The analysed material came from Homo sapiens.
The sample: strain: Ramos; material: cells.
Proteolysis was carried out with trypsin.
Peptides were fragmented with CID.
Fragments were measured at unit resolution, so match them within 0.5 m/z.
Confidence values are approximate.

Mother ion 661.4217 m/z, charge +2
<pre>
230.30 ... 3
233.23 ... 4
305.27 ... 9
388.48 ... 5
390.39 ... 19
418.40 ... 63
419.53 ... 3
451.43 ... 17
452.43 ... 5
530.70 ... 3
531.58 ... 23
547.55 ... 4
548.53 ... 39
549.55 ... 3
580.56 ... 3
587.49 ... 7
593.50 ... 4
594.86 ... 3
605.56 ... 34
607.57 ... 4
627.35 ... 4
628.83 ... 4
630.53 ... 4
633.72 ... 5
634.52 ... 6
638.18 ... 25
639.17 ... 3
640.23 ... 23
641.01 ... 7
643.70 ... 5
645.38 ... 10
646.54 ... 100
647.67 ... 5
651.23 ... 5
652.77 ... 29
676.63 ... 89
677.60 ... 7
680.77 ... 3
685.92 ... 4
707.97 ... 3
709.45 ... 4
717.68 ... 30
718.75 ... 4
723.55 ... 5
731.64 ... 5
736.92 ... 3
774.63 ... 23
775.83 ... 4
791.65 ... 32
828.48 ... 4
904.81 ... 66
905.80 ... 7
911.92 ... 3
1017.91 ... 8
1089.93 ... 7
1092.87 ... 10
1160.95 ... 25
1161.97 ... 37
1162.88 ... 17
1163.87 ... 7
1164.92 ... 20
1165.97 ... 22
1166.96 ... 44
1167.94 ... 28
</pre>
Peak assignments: 390.39 [a1]; 418.40 [b1]; 419.53 [b1 13C]; 451.43 [y1]; 452.43 [y1 13C]; 531.58 [b2]; 548.53 [y2]; 549.55 [y2 13C]; 587.49 [y3-H2O]; 605.56 [y3]; 646.54 [b3]; 647.67 [b3 13C]; 652.77 [p-H2O^2]; 676.63 [y4]; 677.60 [y4 13C]; 717.68 [b4]; 718.75 [b4 13C]; 774.63 [b5]; 791.65 [y5]; 904.81 [y6]; 905.80 [y6 13C]
Peptide call: (+304.21)-IIDAGPK(+304.21) (confidence 99%)
Chemical formula: C48[13C]14H106N10[15N]4O16
Calculated monoisotopic mass: 1320.8262 Da
Bonds covered: 6 of 6
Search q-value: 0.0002
Measured neutral mass: 1320.829 Da
Residues the ladder does not order: none